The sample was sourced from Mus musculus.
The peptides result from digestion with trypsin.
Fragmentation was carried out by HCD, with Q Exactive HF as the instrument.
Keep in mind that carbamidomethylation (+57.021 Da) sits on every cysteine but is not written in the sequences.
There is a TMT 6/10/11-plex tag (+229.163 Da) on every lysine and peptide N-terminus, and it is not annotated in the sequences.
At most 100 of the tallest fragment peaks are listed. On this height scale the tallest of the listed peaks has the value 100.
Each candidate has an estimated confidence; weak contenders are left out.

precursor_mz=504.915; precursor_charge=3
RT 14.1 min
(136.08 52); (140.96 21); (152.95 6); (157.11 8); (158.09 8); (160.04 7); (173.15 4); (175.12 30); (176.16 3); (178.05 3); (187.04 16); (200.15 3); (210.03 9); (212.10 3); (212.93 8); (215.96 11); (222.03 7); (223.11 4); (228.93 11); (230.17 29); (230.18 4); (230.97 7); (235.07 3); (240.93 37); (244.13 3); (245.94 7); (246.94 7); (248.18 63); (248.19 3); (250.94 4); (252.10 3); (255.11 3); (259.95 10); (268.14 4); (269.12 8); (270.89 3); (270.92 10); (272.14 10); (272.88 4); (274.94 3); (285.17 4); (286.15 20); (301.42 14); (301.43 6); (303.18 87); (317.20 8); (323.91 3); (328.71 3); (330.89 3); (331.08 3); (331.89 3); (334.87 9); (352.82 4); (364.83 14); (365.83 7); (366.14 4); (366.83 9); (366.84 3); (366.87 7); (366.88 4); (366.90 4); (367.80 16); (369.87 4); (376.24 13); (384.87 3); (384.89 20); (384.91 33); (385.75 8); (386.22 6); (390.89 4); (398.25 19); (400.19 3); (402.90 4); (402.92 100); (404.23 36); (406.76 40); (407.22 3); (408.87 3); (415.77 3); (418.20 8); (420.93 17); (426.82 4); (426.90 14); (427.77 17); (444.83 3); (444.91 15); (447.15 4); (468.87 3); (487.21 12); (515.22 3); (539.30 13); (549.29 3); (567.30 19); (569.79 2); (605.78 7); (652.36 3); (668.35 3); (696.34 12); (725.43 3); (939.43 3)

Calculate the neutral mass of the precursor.
1511.723 Da [(m/z − 1.00728) × 3].

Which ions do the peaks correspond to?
[(136.08, "imm(Y)"), (157.11, "y1-18"), (158.09, "y1-17"), (175.12, "y1"), (230.17, "tag ion"), (285.17, "y2-18"), (286.15, "y2-17"), (303.18, "y2"), (317.20, "b1"), (376.24, "a2"), (386.22, "b2-18"), (400.19, "y3-18"), (404.23, "b2"), (418.20, "y3"), (515.22, "internal QDRD"), (539.30, "a3"), (549.29, "b3-18"), (567.30, "b3"), (605.78, "b8^2"), (668.35, "a4"), (696.34, "b4"), (939.43, "b6")]

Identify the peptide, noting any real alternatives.
SSYEQDRDQR (0.99)

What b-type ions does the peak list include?
b1, b2, b3, b4, b6 and b8.

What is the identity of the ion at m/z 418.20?
At m/z 418.20: y3, corresponding to the last 3 residues (DQR), charge 1+.